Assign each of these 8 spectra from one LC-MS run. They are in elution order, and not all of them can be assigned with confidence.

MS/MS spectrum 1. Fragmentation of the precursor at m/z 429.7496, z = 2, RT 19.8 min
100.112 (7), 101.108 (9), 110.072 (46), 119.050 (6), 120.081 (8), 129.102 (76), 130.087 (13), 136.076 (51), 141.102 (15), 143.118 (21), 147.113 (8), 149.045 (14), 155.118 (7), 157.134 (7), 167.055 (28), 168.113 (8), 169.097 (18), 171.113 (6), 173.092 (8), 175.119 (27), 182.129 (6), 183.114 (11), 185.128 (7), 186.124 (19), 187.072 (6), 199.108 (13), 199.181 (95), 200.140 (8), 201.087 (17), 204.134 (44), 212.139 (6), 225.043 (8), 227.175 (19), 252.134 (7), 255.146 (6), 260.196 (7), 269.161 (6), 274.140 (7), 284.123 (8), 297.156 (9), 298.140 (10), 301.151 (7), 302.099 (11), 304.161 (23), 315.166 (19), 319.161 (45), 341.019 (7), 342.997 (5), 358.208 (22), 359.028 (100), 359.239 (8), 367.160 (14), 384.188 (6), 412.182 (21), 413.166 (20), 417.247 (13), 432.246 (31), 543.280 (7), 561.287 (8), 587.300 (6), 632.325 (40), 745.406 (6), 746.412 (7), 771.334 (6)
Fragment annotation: 147.113 -> y1, 319.161 -> y2, 432.246 -> y3, 561.287 -> y4, 632.325 -> y5, 745.406 -> y6, 227.175 -> b2, 129.102 -> y1-H2O, 130.087 -> y1-NH3, 301.151 -> y2-H2O, 543.280 -> y4-H2O, 199.181 -> a2, 101.108 -> imm(K)
Leading candidate: LIAELD[Carbamidomethyl]K
Reliability: moderate

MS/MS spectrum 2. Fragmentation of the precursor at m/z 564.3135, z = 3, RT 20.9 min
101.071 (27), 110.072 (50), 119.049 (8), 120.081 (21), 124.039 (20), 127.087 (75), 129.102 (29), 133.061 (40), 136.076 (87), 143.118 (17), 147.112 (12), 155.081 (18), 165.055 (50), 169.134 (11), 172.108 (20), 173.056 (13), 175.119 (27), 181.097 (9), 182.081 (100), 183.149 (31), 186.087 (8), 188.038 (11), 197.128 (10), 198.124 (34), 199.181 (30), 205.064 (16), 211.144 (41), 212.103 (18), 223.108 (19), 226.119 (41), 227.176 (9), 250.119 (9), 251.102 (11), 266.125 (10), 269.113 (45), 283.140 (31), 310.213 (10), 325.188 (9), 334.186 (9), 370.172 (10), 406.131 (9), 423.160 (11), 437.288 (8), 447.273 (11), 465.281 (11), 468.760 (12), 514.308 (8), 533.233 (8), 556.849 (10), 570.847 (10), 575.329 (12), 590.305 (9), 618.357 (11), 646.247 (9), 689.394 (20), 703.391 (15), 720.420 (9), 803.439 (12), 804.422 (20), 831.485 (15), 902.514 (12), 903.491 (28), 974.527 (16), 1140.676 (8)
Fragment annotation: 182.081 -> y1, 269.113 -> y2, 211.144 -> b2, 310.213 -> b3, 447.273 -> b4, 575.329 -> b5, 703.391 -> b6, 831.485 -> b7, 570.847 -> b10 2+, 251.102 -> y2-H2O, 533.233 -> y5-H2O, 183.149 -> a2, 283.140 -> int PGQ, 334.186 -> int PVH, 370.172 -> int PGQS, 590.305 -> int PVHQQ, 101.071 -> imm(Q), 110.072 -> imm(H), 136.076 -> imm(Y)
Leading candidate: LPVHQQKPLVPGQSY
Reliability: very strong
Modifications: none
Order not fixed by the main ion series: L1-P2, P8-V10, P11-Q13

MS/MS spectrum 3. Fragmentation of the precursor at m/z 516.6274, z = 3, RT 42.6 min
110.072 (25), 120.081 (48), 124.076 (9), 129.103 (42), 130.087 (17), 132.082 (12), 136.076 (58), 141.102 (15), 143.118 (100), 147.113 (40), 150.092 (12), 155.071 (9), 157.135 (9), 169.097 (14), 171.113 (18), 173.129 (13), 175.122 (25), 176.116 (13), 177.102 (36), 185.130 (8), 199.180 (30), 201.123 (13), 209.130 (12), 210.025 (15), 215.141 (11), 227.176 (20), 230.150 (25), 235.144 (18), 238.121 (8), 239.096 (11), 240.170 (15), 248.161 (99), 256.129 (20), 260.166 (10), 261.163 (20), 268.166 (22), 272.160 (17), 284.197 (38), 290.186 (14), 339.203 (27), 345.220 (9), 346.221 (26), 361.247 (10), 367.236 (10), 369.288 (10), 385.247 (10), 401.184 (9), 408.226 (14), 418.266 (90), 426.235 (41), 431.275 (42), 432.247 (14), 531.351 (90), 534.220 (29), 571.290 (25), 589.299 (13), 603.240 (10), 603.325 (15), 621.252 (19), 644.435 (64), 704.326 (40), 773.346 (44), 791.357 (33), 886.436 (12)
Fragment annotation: 147.113 -> y1, 248.161 -> y2, 361.247 -> y3, 418.266 -> y4, 531.351 -> y5, 644.435 -> y6, 171.113 -> b1, 268.166 -> b2, 339.203 -> b3, 426.235 -> b4, 589.299 -> b5, 704.326 -> b6, 791.357 -> b7, 129.103 -> y1-H2O, 130.087 -> y1-NH3, 230.150 -> y2-H2O, 201.123 -> y4-NH3 2+, 408.226 -> b4-H2O, 571.290 -> b5-H2O, 773.346 -> b7-H2O, 886.436 -> b8-H2O, 143.118 -> a1, 240.170 -> a2, 141.102 -> int PA-CO, 169.097 -> int PA, 199.180 -> int LL-CO, 215.141 -> int IT, 227.176 -> int LL, 256.129 -> int PAS, 272.160 -> int GIT, 284.197 -> int LLG, 385.247 -> int LGIT, 534.220 -> int PASYD, 621.252 -> int PASYDS, 136.076 -> imm(Y)
Leading candidate: [Carbamidomethyl]-IPASYDSLLLGITK
Reliability: strong
Modifications: carbamidomethylation on the N-terminus
Order not fixed by the main ion series: none

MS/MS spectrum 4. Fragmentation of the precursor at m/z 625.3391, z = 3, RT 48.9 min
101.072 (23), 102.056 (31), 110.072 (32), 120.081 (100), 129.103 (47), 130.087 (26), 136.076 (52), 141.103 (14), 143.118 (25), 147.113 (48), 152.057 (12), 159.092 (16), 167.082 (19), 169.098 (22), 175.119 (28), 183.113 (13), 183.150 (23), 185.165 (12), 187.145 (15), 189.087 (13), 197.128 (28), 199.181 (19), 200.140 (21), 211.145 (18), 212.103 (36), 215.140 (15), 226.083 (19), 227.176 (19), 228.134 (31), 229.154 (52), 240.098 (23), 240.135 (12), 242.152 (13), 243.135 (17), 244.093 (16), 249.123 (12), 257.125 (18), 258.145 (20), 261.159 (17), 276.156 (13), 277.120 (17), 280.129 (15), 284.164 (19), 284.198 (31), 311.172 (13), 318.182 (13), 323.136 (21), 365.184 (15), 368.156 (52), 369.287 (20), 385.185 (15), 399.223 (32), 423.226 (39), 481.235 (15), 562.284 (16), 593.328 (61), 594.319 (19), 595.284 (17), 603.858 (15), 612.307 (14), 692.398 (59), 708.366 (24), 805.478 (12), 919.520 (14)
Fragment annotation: 147.113 -> y1, 276.156 -> y2, 423.226 -> y3, 593.328 -> y5, 692.398 -> y6, 805.478 -> y7, 919.520 -> y8, 257.125 -> b2, 385.185 -> b3, 612.307 -> b5, 129.103 -> y1-H2O, 130.087 -> y1-NH3, 258.145 -> y2-H2O, 240.098 -> b2-NH3, 368.156 -> b3-NH3, 481.235 -> b4-NH3, 595.284 -> b5-NH3, 708.366 -> b6-NH3, 318.182 -> int GLF, 101.072 -> imm(Q), 102.056 -> imm(E), 120.081 -> imm(F)
Leading candidate: [Carbamidomethyl]-QAQLNLTENLVGLFEK
Reliability: weak

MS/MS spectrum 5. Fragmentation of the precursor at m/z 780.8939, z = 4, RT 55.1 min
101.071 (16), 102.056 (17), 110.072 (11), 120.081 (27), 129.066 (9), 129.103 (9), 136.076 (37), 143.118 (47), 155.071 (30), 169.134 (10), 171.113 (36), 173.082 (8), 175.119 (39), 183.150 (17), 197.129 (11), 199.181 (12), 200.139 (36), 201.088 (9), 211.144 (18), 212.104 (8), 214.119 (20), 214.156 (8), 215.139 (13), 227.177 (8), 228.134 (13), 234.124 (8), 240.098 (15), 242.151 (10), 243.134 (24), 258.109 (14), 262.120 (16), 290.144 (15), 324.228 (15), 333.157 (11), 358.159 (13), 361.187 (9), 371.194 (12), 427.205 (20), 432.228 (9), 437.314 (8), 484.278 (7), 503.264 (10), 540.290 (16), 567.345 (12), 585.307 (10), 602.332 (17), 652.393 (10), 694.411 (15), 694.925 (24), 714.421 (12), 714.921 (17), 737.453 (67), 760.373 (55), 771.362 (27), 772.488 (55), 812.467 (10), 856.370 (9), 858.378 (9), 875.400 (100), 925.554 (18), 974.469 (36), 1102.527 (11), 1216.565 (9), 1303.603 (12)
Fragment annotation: 175.119 -> y1, 290.144 -> y2, 427.205 -> y3, 540.290 -> y4, 760.373 -> y6, 875.400 -> y7, 974.469 -> y8, 1102.527 -> y9, 1216.565 -> y10, 1303.603 -> y11, 171.113 -> b2, 602.332 -> b6, 812.467 -> b8, 925.554 -> b9, 858.378 -> y7-NH3, 585.307 -> b6-NH3, 143.118 -> a2, 183.150 -> int PI-CO, 199.181 -> int IL-CO, 200.139 -> int QV-CO, 211.144 -> int PI, 214.119 -> int VN, 214.156 -> int QI-CO, 215.139 -> int LE-CO, 227.177 -> int IL, 228.134 -> int QV, 234.124 -> int NF-CO, 240.098 -> int EQ-H2O, 242.151 -> int QI, 243.134 -> int LE, 258.109 -> int EQ, 262.120 -> int NF, 324.228 -> int PIL, 333.157 -> int NFA, 358.159 -> int IED, 361.187 -> int VNF, 371.194 -> int LEQ, 432.228 -> int VNFA, 437.314 -> int PILL, 484.278 -> int LLEQ, 694.411 -> int PILLEQ, 101.071 -> imm(Q), 102.056 -> imm(E), 110.072 -> imm(H), 120.081 -> imm(F), 136.076 -> imm(Y)
Leading candidate: AVVNFAPILLEQIEDYSNQVN[Deamidated]GYLHDR as its M+2 isotope
Reliability: strong
Modifications: deamidation on N21
Order not fixed by the main ion series: A1-V2, V3-A6, P7-I8, L10-Y16, G22-Y23

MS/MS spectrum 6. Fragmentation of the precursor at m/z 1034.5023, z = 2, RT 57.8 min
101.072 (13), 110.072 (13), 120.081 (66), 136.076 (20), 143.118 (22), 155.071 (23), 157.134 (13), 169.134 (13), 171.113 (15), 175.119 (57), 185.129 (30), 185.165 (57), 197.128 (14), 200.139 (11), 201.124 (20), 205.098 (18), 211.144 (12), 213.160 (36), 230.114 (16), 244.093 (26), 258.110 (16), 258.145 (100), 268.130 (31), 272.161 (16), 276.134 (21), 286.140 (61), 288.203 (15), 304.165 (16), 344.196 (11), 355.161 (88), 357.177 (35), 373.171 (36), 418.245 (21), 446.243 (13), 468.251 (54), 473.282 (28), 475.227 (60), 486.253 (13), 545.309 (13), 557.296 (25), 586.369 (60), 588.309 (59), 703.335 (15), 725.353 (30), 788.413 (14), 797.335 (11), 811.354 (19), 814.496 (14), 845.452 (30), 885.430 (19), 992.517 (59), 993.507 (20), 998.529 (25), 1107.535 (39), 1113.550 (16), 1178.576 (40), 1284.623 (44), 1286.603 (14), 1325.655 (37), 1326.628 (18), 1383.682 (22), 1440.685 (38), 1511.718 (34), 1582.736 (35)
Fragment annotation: 175.119 -> y1, 288.203 -> y2, 473.282 -> y4, 586.369 -> y5, 788.413 -> y7, 845.452 -> y8, 992.517 -> y9, 1107.535 -> y10, 1178.576 -> y11, 1325.655 -> y12, 1440.685 -> y13, 1511.718 -> y14, 1582.736 -> y15, 286.140 -> b2, 373.171 -> b3, 486.253 -> b4, 557.296 -> b5, 268.130 -> b2-H2O, 355.161 -> b3-H2O, 468.251 -> b4-H2O, 725.353 -> b7-H2O, 258.145 -> a2, 143.118 -> int IG-CO, 157.134 -> int IA-CO, 171.113 -> int IG, 185.129 -> int IA, 201.124 -> int LS, 205.098 -> int FG, 258.110 -> int AAD, 272.161 -> int SIA, 101.072 -> imm(Q), 120.081 -> imm(F)
Leading candidate: [Carbamidomethyl]-DLSIAADFADFGSDIGQLR
Reliability: moderate
Lower-ranked matches: D[Carbamidomethyl]LSIAADFADFGSDIGQLR [very weak]
Positional isomers that this scan does not fully resolve.

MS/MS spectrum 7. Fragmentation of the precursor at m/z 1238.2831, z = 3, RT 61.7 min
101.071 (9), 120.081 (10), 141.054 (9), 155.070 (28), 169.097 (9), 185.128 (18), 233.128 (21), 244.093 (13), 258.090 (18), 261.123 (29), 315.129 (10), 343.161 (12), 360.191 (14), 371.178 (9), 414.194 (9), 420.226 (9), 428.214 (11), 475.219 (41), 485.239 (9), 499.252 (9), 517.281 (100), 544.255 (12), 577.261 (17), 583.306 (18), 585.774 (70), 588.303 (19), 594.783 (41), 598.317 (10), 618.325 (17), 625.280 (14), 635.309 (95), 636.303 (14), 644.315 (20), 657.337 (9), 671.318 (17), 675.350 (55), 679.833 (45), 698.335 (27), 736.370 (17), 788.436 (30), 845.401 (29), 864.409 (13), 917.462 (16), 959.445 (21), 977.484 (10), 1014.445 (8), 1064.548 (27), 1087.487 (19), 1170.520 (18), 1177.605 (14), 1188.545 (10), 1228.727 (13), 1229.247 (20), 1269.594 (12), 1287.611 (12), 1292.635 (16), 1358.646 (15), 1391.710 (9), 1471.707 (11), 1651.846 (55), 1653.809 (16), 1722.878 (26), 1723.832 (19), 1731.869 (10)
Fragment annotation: 420.226 -> y3, 517.281 -> y4, 618.325 -> y5, 675.350 -> y6, 788.436 -> y7, 917.462 -> y8, 1064.548 -> y9, 1177.605 -> y10, 1292.635 -> y11, 1391.710 -> y12, 1651.846 -> y14, 1722.878 -> y15, 657.337 -> y6-H2O, 360.191 -> int PYV, 475.219 -> int PYVD, 588.303 -> int PYVDI, 101.071 -> imm(Q), 120.081 -> imm(F)
Leading candidate: MALDSLDFNQTVELADKVAPYVDIFEIGTPC[Carbamidomethyl]IK
Reliability: strong
Modifications: carbamidomethylation on C31
Order not fixed by the main ion series: M1-V18, P20-Y21, C31-K33

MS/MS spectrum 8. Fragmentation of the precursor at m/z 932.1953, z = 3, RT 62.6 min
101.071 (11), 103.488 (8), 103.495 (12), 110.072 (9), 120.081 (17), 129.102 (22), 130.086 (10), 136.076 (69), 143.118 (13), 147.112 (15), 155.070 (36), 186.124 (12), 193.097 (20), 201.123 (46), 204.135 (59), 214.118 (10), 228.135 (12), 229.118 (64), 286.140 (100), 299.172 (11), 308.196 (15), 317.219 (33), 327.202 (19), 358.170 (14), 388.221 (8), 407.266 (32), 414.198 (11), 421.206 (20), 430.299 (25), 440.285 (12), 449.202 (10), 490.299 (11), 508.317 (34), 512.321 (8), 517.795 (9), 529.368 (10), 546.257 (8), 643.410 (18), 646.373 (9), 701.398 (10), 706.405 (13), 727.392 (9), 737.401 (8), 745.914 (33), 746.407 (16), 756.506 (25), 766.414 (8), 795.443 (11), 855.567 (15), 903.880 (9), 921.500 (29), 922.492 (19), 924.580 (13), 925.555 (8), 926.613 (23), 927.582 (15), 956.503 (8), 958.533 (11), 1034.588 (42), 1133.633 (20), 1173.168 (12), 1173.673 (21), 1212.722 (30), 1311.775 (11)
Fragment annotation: 147.112 -> y1, 204.135 -> y2, 317.219 -> y3, 430.299 -> y4, 529.368 -> y5, 643.410 -> y6, 756.506 -> y7, 855.567 -> y8, 926.613 -> y9, 1212.722 -> y12, 1311.775 -> y13, 229.118 -> b2, 286.140 -> b3, 449.202 -> b4, 546.257 -> b5, 956.503 -> b9, 129.102 -> y1-H2O, 130.086 -> y1-NH3, 186.124 -> y2-H2O, 201.123 -> a2, 421.206 -> a4, 214.118 -> int NV, 228.135 -> int LN, 299.172 -> int QAV, 308.196 -> int PPL, 327.202 -> int VLN, 358.170 -> int GTQA, 407.266 -> int PPLV, 414.198 -> int PTSQ, 440.285 -> int LNVL, 101.071 -> imm(Q), 136.076 -> imm(Y)
Leading candidate: DLGYPPLVTPTSQIVGTQAVLNVLIGK as its M+1 isotope
Reliability: strong
Lower-ranked matches: DLGYPPLVTPTSQ[Deamidated]IVGTQAVLNVLIGK [very weak]
Either deamidation, or the instrument picked a heavier isotope.
Modifications: none
Order not fixed by the main ion series: D1-L2, P6-T9, P10-I14, G16-Q18

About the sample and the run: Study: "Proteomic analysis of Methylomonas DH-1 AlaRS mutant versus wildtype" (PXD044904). The specimen is from Methylomonas sp. The study asks why a single-point mutation (L219M) in alanyl-tRNA synthetase raises lactate tolerance in the methanotroph Methylomonas sp. DH-1. Whole-cell proteomes of strains carrying wild-type AlaRS or AlaRS L219M were compared under normal growth and lactate stress. Experimental condition: strain: DH-1; material: cells; medium: nitrate mineral salts medium with 20% methane. Proteolysis was carried out with trypsin. Fragmentation was carried out by HCD, with Q Exactive Plus as the instrument.